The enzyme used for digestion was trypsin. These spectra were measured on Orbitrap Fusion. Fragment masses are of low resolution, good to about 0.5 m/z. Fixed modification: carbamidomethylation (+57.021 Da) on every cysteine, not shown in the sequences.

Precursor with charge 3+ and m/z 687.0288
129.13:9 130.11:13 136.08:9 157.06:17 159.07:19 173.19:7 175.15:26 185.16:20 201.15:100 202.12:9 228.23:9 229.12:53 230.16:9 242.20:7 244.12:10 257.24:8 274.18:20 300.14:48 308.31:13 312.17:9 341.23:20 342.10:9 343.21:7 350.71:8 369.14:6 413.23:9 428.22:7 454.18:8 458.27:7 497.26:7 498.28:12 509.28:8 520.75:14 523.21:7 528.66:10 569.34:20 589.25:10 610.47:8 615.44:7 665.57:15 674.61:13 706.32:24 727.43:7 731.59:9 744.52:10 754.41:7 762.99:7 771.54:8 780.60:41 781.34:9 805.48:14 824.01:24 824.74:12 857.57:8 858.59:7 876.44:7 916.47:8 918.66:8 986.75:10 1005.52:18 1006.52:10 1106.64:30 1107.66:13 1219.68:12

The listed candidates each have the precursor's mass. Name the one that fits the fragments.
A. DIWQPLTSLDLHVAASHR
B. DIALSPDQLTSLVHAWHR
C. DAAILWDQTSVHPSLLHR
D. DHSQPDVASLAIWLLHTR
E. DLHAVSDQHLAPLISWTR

DIALSPDQLTSLVHAWHR, option B. Matched b and y ions per candidate: 6 for A, 21 for B, 4 for C, 3 for D and 5 for E.

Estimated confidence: very high
Interpreted peaks: 157.06 y1-H2O or y2²⁺; 159.07 W immonium; 175.15 y1; 201.15 a2; 229.12 b2; 300.14 b3; 312.17 y2; 413.23 b4; 498.28 y3; 520.75 y13³⁺; 569.34 y4; 610.47 y10²⁺; 665.57 y11-H2O²⁺; 674.61 y11²⁺; 706.32 y5; 771.54 y13-H2O²⁺; 780.60 y13²⁺; 781.34 b15²⁺; 805.48 y6; 824.01 y14²⁺; 916.47 y16²⁺; 918.66 y7; 1005.52 y8; 1006.52 y8+i; 1106.64 y9; 1107.66 y9+i; 1219.68 y10